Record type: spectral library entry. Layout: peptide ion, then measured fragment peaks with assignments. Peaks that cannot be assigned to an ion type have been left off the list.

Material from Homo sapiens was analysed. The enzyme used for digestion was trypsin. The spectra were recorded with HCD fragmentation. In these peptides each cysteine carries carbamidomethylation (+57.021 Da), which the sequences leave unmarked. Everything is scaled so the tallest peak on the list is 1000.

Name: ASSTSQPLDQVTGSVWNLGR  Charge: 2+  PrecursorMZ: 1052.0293
175.119;34 y1
228.098;18 b3-H2O
232.141;349 y2
326.173;25 internal PLD
329.146;96 b4-H2O
345.225;110 y3
347.159;23 b4
416.180;36 b5-H2O
434.189;28 b5
459.267;232 y4
544.235;293 b6-H2O
562.247;373 b6
645.348;376 y5
744.416;143 y6
771.415;220 y14 2+
771.909;259 y14 2+ M+1
831.449;111 y7
835.436;115 y15 2+
878.959;31 y16 2+
879.458;39 y16 2+ M+1
887.414;102 b9
888.475;280 y8
929.481;38 y17 2+
973.004;26 y18 2+
989.519;421 y9
1015.467;83 b10
1043.026;152 precursor-H2O 2+
1043.519;276 precursor-NH3 2+
1088.596;188 y10
1114.550;166 b11
1215.596;85 b12
1216.644;218 y11
1331.688;180 y12
1458.731;30 b15
1524.785;27 y14-NH3
1541.809;1000 y14
P(correct): 99%